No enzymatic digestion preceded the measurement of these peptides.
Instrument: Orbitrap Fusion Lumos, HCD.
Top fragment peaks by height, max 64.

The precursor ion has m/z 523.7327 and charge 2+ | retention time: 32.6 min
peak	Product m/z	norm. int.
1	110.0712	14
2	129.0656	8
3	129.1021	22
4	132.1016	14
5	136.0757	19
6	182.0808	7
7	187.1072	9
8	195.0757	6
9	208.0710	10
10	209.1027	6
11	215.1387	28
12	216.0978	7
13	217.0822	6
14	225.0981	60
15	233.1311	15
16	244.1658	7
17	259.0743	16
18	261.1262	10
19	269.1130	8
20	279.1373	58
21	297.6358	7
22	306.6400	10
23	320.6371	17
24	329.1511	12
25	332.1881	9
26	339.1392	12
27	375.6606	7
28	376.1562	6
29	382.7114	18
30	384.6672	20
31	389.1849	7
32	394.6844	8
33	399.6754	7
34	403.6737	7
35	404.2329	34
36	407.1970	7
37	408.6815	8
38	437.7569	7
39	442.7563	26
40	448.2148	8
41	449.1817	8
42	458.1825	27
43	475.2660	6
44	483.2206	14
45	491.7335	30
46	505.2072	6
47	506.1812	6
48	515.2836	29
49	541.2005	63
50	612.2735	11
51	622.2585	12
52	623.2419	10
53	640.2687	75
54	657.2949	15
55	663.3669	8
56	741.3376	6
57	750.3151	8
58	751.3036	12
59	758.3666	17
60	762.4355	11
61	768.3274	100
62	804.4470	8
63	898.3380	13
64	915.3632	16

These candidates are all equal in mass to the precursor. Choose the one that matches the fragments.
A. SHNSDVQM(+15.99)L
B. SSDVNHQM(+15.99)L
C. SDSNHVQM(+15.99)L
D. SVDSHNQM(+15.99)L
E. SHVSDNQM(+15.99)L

A.

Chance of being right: 0.99
Fragment ions: 110.0712 [immonium H], 132.1016 [y1], 215.1387 [y2-CH4SO], 225.0981 [b2], 261.1262 [y2-H2O], 279.1373 [y2], 320.6371 [b6++], 339.1392 [b3], 375.6606 [b7-H2O++], 376.1562 [b7-NH3++], 384.6672 [b7++], 389.1849 [y3-H2O], 407.1970 [y3], 449.1817 [b8-H2O++], 458.1825 [b8++], 491.7335 [precursor-CH4SO++], 541.2005 [b5], 612.2735 [a6], 622.2585 [b6-H2O], 623.2419 [b6-NH3], 640.2687 [b6], 750.3151 [b7-H2O], 751.3036 [b7-NH3], 758.3666 [y7-CH4SO], 768.3274 [b7], 898.3380 [b8-NH3], 915.3632 [b8]